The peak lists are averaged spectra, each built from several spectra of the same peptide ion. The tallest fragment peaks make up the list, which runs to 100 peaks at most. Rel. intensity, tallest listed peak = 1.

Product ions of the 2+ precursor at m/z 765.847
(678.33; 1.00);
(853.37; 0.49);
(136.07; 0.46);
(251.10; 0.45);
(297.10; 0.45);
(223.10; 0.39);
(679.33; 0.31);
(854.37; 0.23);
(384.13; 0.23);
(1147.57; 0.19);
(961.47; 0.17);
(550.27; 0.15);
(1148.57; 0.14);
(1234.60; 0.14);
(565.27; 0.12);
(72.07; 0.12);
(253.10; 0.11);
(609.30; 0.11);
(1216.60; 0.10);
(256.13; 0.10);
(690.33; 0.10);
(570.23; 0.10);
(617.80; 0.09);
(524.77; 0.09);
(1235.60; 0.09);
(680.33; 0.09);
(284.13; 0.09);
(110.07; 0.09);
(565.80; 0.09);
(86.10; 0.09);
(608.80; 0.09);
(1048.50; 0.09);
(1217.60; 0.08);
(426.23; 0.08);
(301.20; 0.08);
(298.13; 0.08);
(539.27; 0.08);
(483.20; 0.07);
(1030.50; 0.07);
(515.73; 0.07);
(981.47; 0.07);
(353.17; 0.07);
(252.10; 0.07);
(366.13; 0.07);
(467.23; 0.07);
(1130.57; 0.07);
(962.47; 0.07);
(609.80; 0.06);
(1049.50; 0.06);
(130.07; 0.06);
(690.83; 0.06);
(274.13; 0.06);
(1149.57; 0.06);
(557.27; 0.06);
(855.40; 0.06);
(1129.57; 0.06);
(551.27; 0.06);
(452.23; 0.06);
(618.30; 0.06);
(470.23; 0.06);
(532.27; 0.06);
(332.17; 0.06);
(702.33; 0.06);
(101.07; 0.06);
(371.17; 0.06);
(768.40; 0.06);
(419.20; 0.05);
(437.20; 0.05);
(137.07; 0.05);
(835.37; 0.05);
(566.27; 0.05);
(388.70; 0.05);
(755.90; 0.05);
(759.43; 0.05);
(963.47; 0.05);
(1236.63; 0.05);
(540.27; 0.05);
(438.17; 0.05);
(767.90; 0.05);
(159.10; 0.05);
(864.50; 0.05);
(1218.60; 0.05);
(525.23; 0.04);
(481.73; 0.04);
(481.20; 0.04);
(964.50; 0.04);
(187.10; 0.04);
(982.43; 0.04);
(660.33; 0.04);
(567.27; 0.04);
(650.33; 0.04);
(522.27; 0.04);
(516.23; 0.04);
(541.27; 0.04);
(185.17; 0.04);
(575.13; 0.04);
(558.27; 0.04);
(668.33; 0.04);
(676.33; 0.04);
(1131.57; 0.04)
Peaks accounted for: {"72.07": "imm. V", "86.10": "imm. L/I", "136.07": "imm. Y", "159.10": "imm. W", "253.10": "b2", "297.10": "y2", "332.17": "b3-H2O", "366.13": "y3-H2O", "384.13": "y3", "419.20": "b4-H2O", "437.20": "b4", "483.20": "y4", "522.27": "a5", "524.77": "b9 2+", "532.27": "b5-H2O", "550.27": "b5", "551.27": "b5 isotope", "570.23": "y5", "617.80": "b11 2+", "650.33": "a6", "660.33": "b6-H2O", "678.33": "b6", "679.33": "b6 isotope", "835.37": "y7-H2O", "853.37": "y7", "854.37": "y7 isotope", "961.47": "b8", "962.47": "b8 isotope", "981.47": "y8", "982.43": "y8 isotope", "1030.50": "b9-H2O", "1048.50": "b9", "1049.50": "b9 isotope", "1129.57": "b10-H2O", "1130.57": "b10-NH3", "1131.57": "b10-NH3 isotope", "1147.57": "b10", "1148.57": "b10 isotope", "1216.60": "b11-H2O", "1234.60": "b11", "1235.60": "b11 isotope"}
What it could be:
1. HDPSLQPWSVSYD: 0.99
Modified residues: none
Monoisotopic mass: 1529.6787 Da
Cleavages seen: 8 of 12
Protein match: Carbonic anhydrase 3 (Ca3, P14141)
Position in protein: 40-52
Stretches of unproven order: H1-D2, P3-S4, P7-W8, Y12-D13

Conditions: Derived from Rattus norvegicus. Precursor fragmentation: CID. Fragments were measured at unit resolution, so match them within 0.5 m/z.